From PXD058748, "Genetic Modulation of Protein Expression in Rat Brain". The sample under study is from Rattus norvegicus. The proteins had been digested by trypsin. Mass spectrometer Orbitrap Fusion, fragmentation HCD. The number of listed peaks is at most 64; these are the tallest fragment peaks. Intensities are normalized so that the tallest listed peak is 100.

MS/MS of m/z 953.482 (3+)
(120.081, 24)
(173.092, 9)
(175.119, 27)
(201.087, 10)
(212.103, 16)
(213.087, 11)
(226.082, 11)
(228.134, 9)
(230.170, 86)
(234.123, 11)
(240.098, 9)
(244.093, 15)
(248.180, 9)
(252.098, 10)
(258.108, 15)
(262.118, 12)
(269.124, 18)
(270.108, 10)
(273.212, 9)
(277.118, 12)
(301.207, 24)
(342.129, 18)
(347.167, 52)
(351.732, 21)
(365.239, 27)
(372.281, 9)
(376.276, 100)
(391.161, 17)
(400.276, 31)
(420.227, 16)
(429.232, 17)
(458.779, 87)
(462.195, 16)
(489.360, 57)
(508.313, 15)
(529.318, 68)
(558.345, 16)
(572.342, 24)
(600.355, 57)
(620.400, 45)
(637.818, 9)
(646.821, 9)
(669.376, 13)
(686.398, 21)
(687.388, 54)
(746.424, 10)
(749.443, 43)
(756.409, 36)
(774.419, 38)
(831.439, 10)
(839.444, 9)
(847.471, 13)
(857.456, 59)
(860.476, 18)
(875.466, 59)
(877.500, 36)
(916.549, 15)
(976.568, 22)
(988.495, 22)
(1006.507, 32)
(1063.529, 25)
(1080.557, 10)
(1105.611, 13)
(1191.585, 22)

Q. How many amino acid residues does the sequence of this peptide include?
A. The peptide is 22 residues long.

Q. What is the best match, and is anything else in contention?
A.
1. [TMT6plex]-AVEASSTMGQTAENFEVQEMLK[TMT6plex], 99%

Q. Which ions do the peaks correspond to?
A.
- y1+, 376.276
- cleaved tag, 230.170
- b3+, 529.318
- b7-H2O+, 857.456
- b7+, 875.466
- b4+, 600.355
- y2+, 489.360
- b5+, 687.388
- y3+, 620.400
- y4+, 749.443
- b6+, 774.419
- y5+, 877.500
- b6-H2O+, 756.409
- b8+, 1006.507
- b2+, 400.276
- b9+, 1063.529
- b1+, 301.207
- Imm-F, 120.081
- y6+, 976.568
- b8-H2O+, 988.495
- b10+, 1191.585
- y5-NH3+, 860.476
- internal ENF, 391.161
- internal AENF, 462.195
- internal EN, 244.093
- internal QE, 258.108
- y7+, 1105.611
- b5-H2O+, 669.376
- a7+, 847.471
- internal FE, 277.118
- internal NF, 262.118
- internal NF-CO, 234.123
- internal EN-H2O, 226.082
- a6+, 746.424
- internal EA, 201.087
- internal VQ, 228.134
- internal TA, 173.092
- internal QE-H2O, 240.098
- a2+, 372.281
- a1+, 273.212

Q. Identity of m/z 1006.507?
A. The annotation at m/z 1006.507 is b8+, which stands for the first 8 residues (AVEASSTM), charge 1+.

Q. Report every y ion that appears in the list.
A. y1, y2, y3, y4, y5, y6 and y7.

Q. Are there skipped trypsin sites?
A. There are none.

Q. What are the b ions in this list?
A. b1, b2, b3, b4, b5, b6, b7, b8, b9 and b10.